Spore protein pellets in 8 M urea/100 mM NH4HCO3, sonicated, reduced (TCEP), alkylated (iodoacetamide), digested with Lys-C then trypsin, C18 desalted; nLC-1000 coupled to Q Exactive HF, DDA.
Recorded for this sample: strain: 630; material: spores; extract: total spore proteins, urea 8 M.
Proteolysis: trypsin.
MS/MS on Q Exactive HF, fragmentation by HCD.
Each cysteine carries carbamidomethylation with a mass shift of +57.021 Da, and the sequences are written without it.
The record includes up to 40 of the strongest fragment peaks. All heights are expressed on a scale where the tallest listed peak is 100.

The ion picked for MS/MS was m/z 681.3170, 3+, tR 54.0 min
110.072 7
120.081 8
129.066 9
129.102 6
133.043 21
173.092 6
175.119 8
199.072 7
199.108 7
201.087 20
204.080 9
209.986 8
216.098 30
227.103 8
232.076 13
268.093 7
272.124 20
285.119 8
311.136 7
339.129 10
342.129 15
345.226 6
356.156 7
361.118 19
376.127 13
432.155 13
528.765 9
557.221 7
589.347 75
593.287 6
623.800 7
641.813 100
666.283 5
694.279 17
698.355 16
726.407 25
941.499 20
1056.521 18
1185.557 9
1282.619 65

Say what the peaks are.
175.12 is y1 +R, 345.23 is y3 +GL, 589.35 is y5 +PF, 726.41 is y6 +H, 941.50 is y8 +SQ, 1056.52 is y9 +D, 528.77 is y9^2, 1185.56 is y10 +E, 593.29 is y10^2, 1282.62 is y11 +P, 641.81 is y11^2, 698.36 is y12^2 +L, 216.10 is b2 +TN, 376.13 is b3 +C, 199.07 is b2-NH3, 173.09 is internal AE-CO, 199.11 is internal PE-CO, 201.09 is internal AE, 204.08 is internal CA-CO, 227.10 is internal PE, 232.08 is internal CA, 272.12 is internal AEA, 342.13 is internal PED, 361.12 is internal CAE, 432.16 is internal CAEA, 557.22 is internal PEDSQ, 694.28 is internal PEDSQH, 110.07 is H immonium, 120.08 is F immonium, 133.04 is C(cam) immonium

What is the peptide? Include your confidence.
TNCAEALPEDSQHPFGLR
ID confidence: firm, 99%